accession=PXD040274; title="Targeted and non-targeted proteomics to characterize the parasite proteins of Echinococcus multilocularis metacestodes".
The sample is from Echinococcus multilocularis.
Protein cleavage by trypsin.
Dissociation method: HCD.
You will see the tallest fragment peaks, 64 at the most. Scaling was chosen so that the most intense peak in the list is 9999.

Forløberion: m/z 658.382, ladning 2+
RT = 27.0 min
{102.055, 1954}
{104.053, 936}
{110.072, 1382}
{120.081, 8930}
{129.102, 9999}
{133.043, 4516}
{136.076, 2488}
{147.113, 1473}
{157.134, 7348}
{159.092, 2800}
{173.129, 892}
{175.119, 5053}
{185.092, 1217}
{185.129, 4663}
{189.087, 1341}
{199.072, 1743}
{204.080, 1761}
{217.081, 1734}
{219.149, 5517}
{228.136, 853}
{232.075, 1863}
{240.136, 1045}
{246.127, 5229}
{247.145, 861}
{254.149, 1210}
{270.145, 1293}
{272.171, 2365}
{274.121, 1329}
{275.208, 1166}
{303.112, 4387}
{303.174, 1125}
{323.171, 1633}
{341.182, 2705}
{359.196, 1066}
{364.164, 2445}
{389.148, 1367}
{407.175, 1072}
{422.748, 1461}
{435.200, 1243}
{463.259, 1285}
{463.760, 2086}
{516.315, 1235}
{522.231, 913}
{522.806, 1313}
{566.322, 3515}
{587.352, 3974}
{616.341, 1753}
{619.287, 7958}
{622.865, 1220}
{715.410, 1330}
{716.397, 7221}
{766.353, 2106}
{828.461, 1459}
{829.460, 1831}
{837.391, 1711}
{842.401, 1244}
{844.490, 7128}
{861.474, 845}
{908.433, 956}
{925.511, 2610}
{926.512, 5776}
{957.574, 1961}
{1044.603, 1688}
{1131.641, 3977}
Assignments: 175.119 -> y1; 516.315 -> y4; 587.352 -> y5; 716.397 -> y6; 844.490 -> y7; 422.748 -> y7(2+); 957.574 -> y8; 1044.603 -> y9; 522.806 -> y9(2+); 1131.641 -> y10; 566.322 -> y10(2+); 622.865 -> y11(2+); 185.129 -> b2; 359.196 -> b4; 254.149 -> b3-H2O; 341.182 -> b4-H2O; 157.134 -> a2; 102.055 -> immonium E
Potential peptides:
  ALSSLKEALVER (confident)
Mods: none | Share of listed intensity explained: 35% | Backbone bonds with an ion: 9 of 11 | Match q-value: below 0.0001 | Protein's organism: Echinococcus multilocularis | Order taken from the database: L9-E11
Probable second peptide in the scan: FVC[+57.0215]AAFPSAC[+57.0215]GK/2 at m/z 657.80, with 147.113 -> y1; 247.145 -> b2; 364.164 -> y3; 407.175 -> b3; 435.200 -> y4; 522.231 -> y5; 619.287 -> y6; 766.353 -> y7; 837.391 -> y8; 908.433 -> y9